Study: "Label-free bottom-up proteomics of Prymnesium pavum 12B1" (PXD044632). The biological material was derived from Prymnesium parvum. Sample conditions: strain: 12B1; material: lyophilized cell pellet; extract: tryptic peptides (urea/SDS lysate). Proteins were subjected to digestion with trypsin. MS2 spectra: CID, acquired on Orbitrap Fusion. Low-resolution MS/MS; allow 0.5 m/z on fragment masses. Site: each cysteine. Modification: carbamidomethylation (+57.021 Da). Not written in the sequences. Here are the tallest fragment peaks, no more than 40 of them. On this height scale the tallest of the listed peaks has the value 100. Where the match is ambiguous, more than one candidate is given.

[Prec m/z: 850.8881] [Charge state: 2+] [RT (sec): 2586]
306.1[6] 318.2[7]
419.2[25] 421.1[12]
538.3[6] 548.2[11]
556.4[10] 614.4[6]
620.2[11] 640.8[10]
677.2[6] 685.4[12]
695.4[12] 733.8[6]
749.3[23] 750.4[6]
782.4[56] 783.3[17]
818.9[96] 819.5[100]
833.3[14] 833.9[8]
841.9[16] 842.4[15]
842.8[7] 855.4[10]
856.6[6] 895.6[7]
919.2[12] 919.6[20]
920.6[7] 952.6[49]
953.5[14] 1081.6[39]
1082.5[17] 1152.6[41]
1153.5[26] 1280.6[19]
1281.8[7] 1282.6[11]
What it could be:
- SM[Oxidation]ADKAEGISFETGNK (99%)
Chemical formula: C70H113N19O28S | Monoisotopic mass: 1699.7723 Da | Precursor error: -6.3 ppm | Termini: one end was not made by the enzyme | Order taken from the database: S1-M2, G14-K16
Ion assignments:
m/z 318.2: y3
m/z 419.2: y4
m/z 548.2: y5
m/z 695.4: y6
m/z 782.4: y7
m/z 895.6: y8
m/z 952.6: y9
m/z 1081.6: y10
m/z 1152.6: y11
m/z 1280.6: y12
m/z 640.8: y12^2
m/z 733.8: y14^2
m/z 306.1: b3
m/z 421.1: b4
m/z 620.2: b6
m/z 749.3: b7
m/z 919.6: b9
m/z 1282.6: b12
m/z 677.2: y6-H2O
m/z 841.9: precursor-H2O^2
m/z 750.4: b7 iso1
m/z 783.3: y7 iso1
m/z 920.6: b9 iso1
m/z 953.5: y9 iso1
m/z 1082.5: y10 iso1
m/z 1281.8: y12 iso1